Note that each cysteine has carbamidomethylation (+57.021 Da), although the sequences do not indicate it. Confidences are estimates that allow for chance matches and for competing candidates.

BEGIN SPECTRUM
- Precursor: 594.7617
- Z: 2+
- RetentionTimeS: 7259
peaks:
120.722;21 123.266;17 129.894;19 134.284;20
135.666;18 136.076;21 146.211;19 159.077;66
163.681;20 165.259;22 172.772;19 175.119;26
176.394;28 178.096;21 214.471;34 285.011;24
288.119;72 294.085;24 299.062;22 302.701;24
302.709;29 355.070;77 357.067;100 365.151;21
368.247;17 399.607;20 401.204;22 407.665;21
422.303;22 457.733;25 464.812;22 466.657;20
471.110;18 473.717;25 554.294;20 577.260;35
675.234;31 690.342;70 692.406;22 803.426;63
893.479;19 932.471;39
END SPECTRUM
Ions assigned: [(175.119, "y1 +R"), (675.234, "y5"), (159.077, "b2 +SA"), (288.119, "b3 +E"), (401.204, "b4 +L"), (577.260, "y5-H3PO4"), (690.342, "y6-H3PO4"), (803.426, "y7-H3PO4"), (932.471, "y8-H3PO4")]
ID: SAELLS[Phospho]AMMR
Est. probability: 99%
Alternatives: none close
Modified residues: phosphorylation on S6 | Error: +0.7 ppm | Share of listed intensity explained: 33% | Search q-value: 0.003 | Source protein: Guanine nucleotide-binding protein G(o) subunit alpha (GNAO1, P09471) | Position in protein: 121-130

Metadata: In terms of species, the sample is from Homo sapiens. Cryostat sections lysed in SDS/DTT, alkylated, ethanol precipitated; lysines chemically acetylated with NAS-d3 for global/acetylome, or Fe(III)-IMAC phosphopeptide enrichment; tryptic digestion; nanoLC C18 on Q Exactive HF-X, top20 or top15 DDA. The peptides result from digestion with trypsin. Ions fragmented via HCD.